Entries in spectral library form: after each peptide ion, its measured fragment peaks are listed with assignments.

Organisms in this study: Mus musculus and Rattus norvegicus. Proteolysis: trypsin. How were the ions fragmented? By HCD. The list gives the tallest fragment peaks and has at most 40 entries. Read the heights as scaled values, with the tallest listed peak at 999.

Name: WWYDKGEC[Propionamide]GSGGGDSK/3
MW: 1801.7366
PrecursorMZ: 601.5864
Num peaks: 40
102.055 129 immonium E
110.071 122
120.081 126
129.102 999 y1-H2O
130.065 617
130.086 193 y1-NH3
132.081 201
136.076 243 immonium Y
147.112 383 y1
159.091 804 immonium W
170.059 211
173.128 130
175.119 141
197.128 99
201.123 114
214.097 392
215.139 282
226.118 101
234.144 501 y2
243.133 101
244.131 130 int. DK
260.196 154
345.171 222 a2
487.297 99
520.236 137 y6
533.302 117
558.325 105
561.793 104
576.748 169 y12²⁺
592.845 290
634.257 147 y13²⁺
664.283 168 y8
672.373 113
715.793 317 y14²⁺
808.833 163 y15²⁺
828.835 131
838.327 145 y9
884.481 156
959.577 115
1024.400 229 y11
Chance of being right: 0.90